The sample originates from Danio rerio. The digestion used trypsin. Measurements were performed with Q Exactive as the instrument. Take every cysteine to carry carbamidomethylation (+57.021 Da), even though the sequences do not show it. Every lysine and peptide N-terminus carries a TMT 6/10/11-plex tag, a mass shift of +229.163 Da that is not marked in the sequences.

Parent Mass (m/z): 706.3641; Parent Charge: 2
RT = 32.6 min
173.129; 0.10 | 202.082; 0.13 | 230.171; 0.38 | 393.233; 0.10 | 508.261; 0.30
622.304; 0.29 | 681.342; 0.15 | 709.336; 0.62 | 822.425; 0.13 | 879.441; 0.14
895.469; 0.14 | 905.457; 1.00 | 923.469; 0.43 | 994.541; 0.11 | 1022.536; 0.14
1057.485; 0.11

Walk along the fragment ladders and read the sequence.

Charge 2+ and m/z 706.3641 put the neutral mass of the precursor at 1410.714 Da.

From the N-terminus, the b series, with one proton (1.007) as its origin:
b1 393.233: +392.226 = Y with the terminal +229.16
b2 508.261: +115.028 = D
b3 622.304: +114.043 = N
b4 709.336: +87.032 = S
b5 822.425: +113.089 = L/I
b6 923.469: +101.044 = T
b7 1022.536: +99.067 = V
From the final b ion to the whole peptide (MH+ minus water): 371.17 = residues left unassigned

From these steps alone: YDNSLTV<gap 371.17>. Mass does not tell L from I, so L stands for either.

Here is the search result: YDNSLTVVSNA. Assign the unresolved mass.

Gap 371.17 -> VSNA (371.180)
Total: 1410.719 Da calculated, 1410.714 Da from the precursor.

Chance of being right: 99%
Matched peaks:
- 202.082: NS internal
- 230.171: whole tag
- 393.233: b1
- 508.261: b2
- 622.304: b3
- 681.342: a4
- 709.336: b4
- 822.425: b5
- 895.469: a6
- 905.457: b6-H2O
- 923.469: b6
- 994.541: a7
- 1022.536: b7